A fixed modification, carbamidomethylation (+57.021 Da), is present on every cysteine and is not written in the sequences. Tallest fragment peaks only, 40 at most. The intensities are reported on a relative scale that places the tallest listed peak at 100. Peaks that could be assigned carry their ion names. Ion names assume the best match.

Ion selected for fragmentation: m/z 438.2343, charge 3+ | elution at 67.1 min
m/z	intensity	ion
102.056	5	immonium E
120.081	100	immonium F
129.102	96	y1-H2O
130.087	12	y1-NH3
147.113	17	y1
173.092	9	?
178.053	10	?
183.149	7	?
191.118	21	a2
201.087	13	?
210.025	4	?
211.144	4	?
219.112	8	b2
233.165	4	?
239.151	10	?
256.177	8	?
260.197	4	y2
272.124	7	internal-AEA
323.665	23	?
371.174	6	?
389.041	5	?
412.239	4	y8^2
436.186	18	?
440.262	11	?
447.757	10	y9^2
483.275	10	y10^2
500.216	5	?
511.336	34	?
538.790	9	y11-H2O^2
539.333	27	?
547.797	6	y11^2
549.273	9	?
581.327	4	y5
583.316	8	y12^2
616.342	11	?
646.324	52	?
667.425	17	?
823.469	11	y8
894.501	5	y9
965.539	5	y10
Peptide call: FAEAAGGKGYTIK (99%)
PTMs: none
Theoretical neutral mass: 1311.6823 Da
Intensity explained: 55%
Backbone bonds with an ion: 8 of 12
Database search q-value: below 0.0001
Measured neutral mass: 1311.681 Da
Another precursor seems to contribute: VRPSVKPICEK [z=3] - b2 256.177, y3 436.186, b4 440.262, b5 539.333, y4 549.273, y5 646.324, b6 667.425

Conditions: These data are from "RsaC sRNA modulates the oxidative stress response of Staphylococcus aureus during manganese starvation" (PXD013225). Species: Staphylococcus aureus. Sample details: material: cytoplasmic proteins; method: label-free nanoLC-MS/MS. The protein sample was treated with trypsin for digestion.